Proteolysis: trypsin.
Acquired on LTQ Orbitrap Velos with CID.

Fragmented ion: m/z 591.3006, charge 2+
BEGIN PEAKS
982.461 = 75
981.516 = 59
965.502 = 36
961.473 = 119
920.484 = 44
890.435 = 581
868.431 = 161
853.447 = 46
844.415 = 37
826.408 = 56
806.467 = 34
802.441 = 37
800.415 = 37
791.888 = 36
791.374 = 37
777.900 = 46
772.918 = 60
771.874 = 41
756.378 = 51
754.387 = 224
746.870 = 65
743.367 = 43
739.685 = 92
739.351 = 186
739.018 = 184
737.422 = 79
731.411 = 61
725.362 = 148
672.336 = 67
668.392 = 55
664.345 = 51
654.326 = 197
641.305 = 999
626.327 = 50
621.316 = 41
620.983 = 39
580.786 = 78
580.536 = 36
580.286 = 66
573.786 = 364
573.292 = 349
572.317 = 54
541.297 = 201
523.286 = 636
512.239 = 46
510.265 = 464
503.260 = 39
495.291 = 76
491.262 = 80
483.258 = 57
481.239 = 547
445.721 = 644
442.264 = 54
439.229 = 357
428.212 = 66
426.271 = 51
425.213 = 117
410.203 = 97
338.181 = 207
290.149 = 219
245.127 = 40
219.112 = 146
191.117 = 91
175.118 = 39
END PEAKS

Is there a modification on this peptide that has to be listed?
Negative.

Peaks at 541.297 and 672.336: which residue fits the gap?
Observed difference: 131.039. Matching residue: methionine (M). Residue mass: 131.040.

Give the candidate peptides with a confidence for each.
EALNIMATYR 99%

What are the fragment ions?
175.118 (y1) | 338.181 (y2) | 439.229 (y3) | 510.265 (y4) | 641.305 (y5) | 754.387 (y6) | 868.431 (y7) | 981.516 (y8) | 491.262 (y8++) | 428.212 (b4) | 541.297 (b5) | 672.336 (b6) | 743.367 (b7) | 844.415 (b8) | 410.203 (b4-H2O) | 523.286 (b5-H2O) | 654.326 (b6-H2O) | 725.362 (b7-H2O) | 826.408 (b8-H2O)

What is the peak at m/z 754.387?
m/z 754.387 = y6; the last 6 residues (IMATYR), charge 1+.

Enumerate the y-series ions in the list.
y1, y2, y3, y4, y5, y6, y7 and y8.

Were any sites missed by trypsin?
No site was missed.

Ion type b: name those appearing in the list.
b4, b5, b6, b7 and b8.